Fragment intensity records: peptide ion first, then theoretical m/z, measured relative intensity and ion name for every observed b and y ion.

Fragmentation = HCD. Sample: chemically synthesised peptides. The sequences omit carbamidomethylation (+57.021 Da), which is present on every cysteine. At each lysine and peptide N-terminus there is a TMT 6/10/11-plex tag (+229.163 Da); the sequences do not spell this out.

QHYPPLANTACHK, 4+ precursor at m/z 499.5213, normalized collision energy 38
```text
Peak: 248.147, Intensity: 0.19 "b2^2+"
Peak: 257.171, Intensity: 0.11 "y2^2+"
Peak: 329.679, Intensity: 0.12 "b3^2+"
Peak: 337.186, Intensity: 0.08 "y3^2+"
Peak: 358.229, Intensity: 0.38 "b1"
Peak: 372.705, Intensity: 0.03 "y4^2+"
Peak: 376.276, Intensity: 0.29 "y1"
Peak: 378.206, Intensity: 0.05 "b4^2+"
Peak: 414.227, Intensity: 0.15 "y9^3+"
Peak: 423.229, Intensity: 0.05 "y5^2+"
Peak: 446.578, Intensity: 0.14 "y10^3+"
Peak: 480.250, Intensity: 0.10 "y6^2+"
Peak: 483.274, Intensity: 0.03 "b6^2+"
Peak: 495.288, Intensity: 1.00 "b2"
Peak: 513.335, Intensity: 0.23 "y2"
Peak: 515.769, Intensity: 0.24 "y7^2+"
Peak: 518.792, Intensity: 0.03 "b7^2+"
Peak: 572.311, Intensity: 0.14 "y8^2+"
Peak: 575.814, Intensity: 0.03 "b8^2+"
Peak: 620.837, Intensity: 0.39 "y9^2+"
Peak: 626.338, Intensity: 0.01 "b9^2+"
Peak: 658.351, Intensity: 0.25 "b3"
Peak: 669.364, Intensity: 0.30 "y10^2+"
Peak: 673.365, Intensity: 0.18 "y3"
Peak: 744.402, Intensity: 0.10 "y4"
Peak: 845.450, Intensity: 0.06 "y5"
Peak: 959.493, Intensity: 0.04 "y6"
Peak: 1030.530, Intensity: 0.04 "y7"
Peak: 1143.614, Intensity: 0.01 "y8"
```

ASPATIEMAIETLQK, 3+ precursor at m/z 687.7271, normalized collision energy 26
```text
Peak: 376.276, Intensity: 0.47 "y1"
Peak: 480.800, Intensity: 0.03 "y6^2+"
Peak: 504.334, Intensity: 1.00 "y2"
Peak: 617.418, Intensity: 0.32 "y3"
Peak: 657.377, Intensity: 0.06 "b5"
Peak: 718.466, Intensity: 0.38 "y4"
Peak: 847.509, Intensity: 0.38 "y5"
Peak: 899.504, Intensity: 0.29 "b7"
Peak: 960.593, Intensity: 0.12 "y6"
Peak: 1030.544, Intensity: 0.10 "b8"
Peak: 1101.581, Intensity: 0.32 "b9"
Peak: 1214.665, Intensity: 0.05 "b10"
Peak: 1343.708, Intensity: 0.03 "b11"
```

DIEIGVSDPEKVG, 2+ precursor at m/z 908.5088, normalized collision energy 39
```text
Peak: 345.197, Intensity: 0.93 "b1"
Peak: 458.281, Intensity: 0.35 "b2"
Peak: 532.366, Intensity: 0.28 "y3"
Peak: 587.324, Intensity: 0.98 "b3"
Peak: 661.408, Intensity: 0.05 "y4"
Peak: 700.408, Intensity: 0.21 "b4"
Peak: 757.429, Intensity: 0.36 "b5"
Peak: 758.461, Intensity: 1.00 "y5"
Peak: 821.459, Intensity: 0.06 "b11^2+"
Peak: 856.498, Intensity: 0.14 "b6"
Peak: 870.993, Intensity: 0.01 "b12^2+"
Peak: 873.488, Intensity: 0.04 "y6"
Peak: 943.530, Intensity: 0.06 "b7"
Peak: 960.520, Intensity: 0.07 "y7"
Peak: 1058.557, Intensity: 0.30 "b8"
Peak: 1116.610, Intensity: 0.07 "y9"
Peak: 1229.694, Intensity: 0.02 "y10"
Peak: 1284.652, Intensity: 0.02 "b10"
Peak: 1358.736, Intensity: 0.02 "y11"
```

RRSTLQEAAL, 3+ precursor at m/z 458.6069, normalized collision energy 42
```text
Peak: 132.102, Intensity: 0.55 "y1"
Peak: 203.139, Intensity: 0.14 "y2"
Peak: 271.690, Intensity: 0.03 "b2^2+"
Peak: 315.206, Intensity: 0.33 "b3^2+"
Peak: 365.730, Intensity: 0.06 "b4^2+"
Peak: 386.271, Intensity: 0.05 "b1"
Peak: 422.272, Intensity: 0.19 "b5^2+"
Peak: 486.301, Intensity: 0.52 "b6^2+"
Peak: 550.822, Intensity: 1.00 "b7^2+"
Peak: 586.341, Intensity: 0.18 "b8^2+"
Peak: 621.859, Intensity: 0.01 "b9^2+"
Peak: 971.595, Intensity: 0.01 "b6"
```

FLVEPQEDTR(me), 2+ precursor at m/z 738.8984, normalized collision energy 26
```text
Peak: 189.135, Intensity: 0.04 "y1"
Peak: 290.182, Intensity: 1.00 "y2"
Peak: 377.239, Intensity: 0.11 "b1"
Peak: 405.209, Intensity: 0.03 "y3"
Peak: 490.323, Intensity: 0.10 "b2"
Peak: 589.391, Intensity: 0.09 "b3"
Peak: 718.434, Intensity: 0.15 "b4"
Peak: 759.363, Intensity: 0.08 "y6"
Peak: 888.406, Intensity: 0.02 "y7"
Peak: 987.474, Intensity: 0.02 "y8"
Peak: 1100.558, Intensity: 0.02 "y9"
Peak: 1187.615, Intensity: 0.15 "b8"
```

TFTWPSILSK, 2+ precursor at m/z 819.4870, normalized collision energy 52
```text
Peak: 331.218, Intensity: 1.00 "b1"
Peak: 376.276, Intensity: 0.19 "y1"
Peak: 463.308, Intensity: 0.20 "y2"
Peak: 478.286, Intensity: 0.47 "b2"
Peak: 576.392, Intensity: 0.09 "y3"
Peak: 579.334, Intensity: 0.24 "b3"
Peak: 689.476, Intensity: 0.01 "y4"
Peak: 765.413, Intensity: 0.03 "b4"
Peak: 776.508, Intensity: 0.01 "y5"
Peak: 873.561, Intensity: 0.02 "y6"
```

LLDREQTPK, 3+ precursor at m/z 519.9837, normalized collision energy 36
```text
Peak: 237.168, Intensity: 0.25 "y2^2+"
Peak: 343.254, Intensity: 0.18 "b1"
Peak: 364.237, Intensity: 0.17 "b4^2+"
Peak: 376.276, Intensity: 0.61 "y1"
Peak: 428.758, Intensity: 0.15 "b5^2+"
Peak: 456.338, Intensity: 0.13 "b2"
Peak: 473.328, Intensity: 1.00 "y2"
Peak: 492.787, Intensity: 0.08 "b6^2+"
Peak: 494.293, Intensity: 0.49 "y6^2+"
Peak: 543.311, Intensity: 0.15 "b7^2+"
Peak: 571.365, Intensity: 0.42 "b3"
Peak: 574.376, Intensity: 0.14 "y3"
Peak: 591.838, Intensity: 0.05 "b8^2+"
Peak: 608.348, Intensity: 0.26 "y8^2+"
Peak: 831.477, Intensity: 0.18 "y5"
Peak: 856.509, Intensity: 0.06 "b5"
```

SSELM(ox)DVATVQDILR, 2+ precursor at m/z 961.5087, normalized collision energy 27
```text
Peak: 175.119, Intensity: 0.38 "y1"
Peak: 288.203, Intensity: 0.07 "y2"
Peak: 317.202, Intensity: 0.26 "b1"
Peak: 401.287, Intensity: 1.00 "y3"
Peak: 404.234, Intensity: 0.15 "b2"
Peak: 516.314, Intensity: 0.10 "y4"
Peak: 533.277, Intensity: 0.45 "b3"
Peak: 644.373, Intensity: 0.18 "y5"
Peak: 646.361, Intensity: 0.31 "b4"
Peak: 743.441, Intensity: 0.11 "y6"
Peak: 793.396, Intensity: 0.17 "b5"
Peak: 908.423, Intensity: 0.83 "b6"
Peak: 915.526, Intensity: 0.39 "y8"
Peak: 1007.492, Intensity: 0.26 "b7"
Peak: 1014.594, Intensity: 0.91 "y9"
Peak: 1078.529, Intensity: 0.12 "b8"
Peak: 1129.621, Intensity: 0.14 "y10"
Peak: 1276.657, Intensity: 0.08 "y11"
Peak: 1278.645, Intensity: 0.05 "b10"
Peak: 1389.741, Intensity: 0.10 "y12"
```

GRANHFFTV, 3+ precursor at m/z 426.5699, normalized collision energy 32
```text
Peak: 110.071, Intensity: 0.05 "Imm-H"
Peak: 118.086, Intensity: 0.12 "y1"
Peak: 219.134, Intensity: 0.18 "y2"
Peak: 314.690, Intensity: 0.07 "b4^2+"
Peak: 383.220, Intensity: 1.00 "b5^2+"
Peak: 456.754, Intensity: 0.96 "b6^2+"
Peak: 530.288, Intensity: 0.32 "b7^2+"
Peak: 580.812, Intensity: 0.04 "b8^2+"
Peak: 628.373, Intensity: 0.02 "b4"
Peak: 765.432, Intensity: 0.05 "b5"
```

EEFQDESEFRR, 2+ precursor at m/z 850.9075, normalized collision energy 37
```text
Peak: 175.119, Intensity: 1.00 "y1"
Peak: 331.220, Intensity: 0.13 "y2"
Peak: 359.213, Intensity: 0.28 "b1"
Peak: 412.206, Intensity: 0.02 "y6^2+"
Peak: 478.288, Intensity: 0.10 "y3"
Peak: 488.255, Intensity: 0.27 "b2"
Peak: 607.331, Intensity: 0.05 "y4"
Peak: 635.324, Intensity: 0.14 "b3"
Peak: 671.805, Intensity: 0.06 "y10^2+"
Peak: 694.363, Intensity: 0.07 "y5"
Peak: 763.382, Intensity: 0.22 "b4"
Peak: 763.852, Intensity: 0.21 "b10^2+"
Peak: 823.406, Intensity: 0.23 "y6"
Peak: 878.409, Intensity: 0.69 "b5"
Peak: 938.433, Intensity: 0.03 "y7"
Peak: 1007.452, Intensity: 0.18 "b6"
Peak: 1066.491, Intensity: 0.03 "y8"
Peak: 1094.484, Intensity: 0.10 "b7"
Peak: 1213.560, Intensity: 0.04 "y9"
Peak: 1223.526, Intensity: 0.20 "b8"
Peak: 1342.602, Intensity: 0.05 "y10"
Peak: 1370.595, Intensity: 0.09 "b9"
Peak: 1526.696, Intensity: 0.20 "b10"
```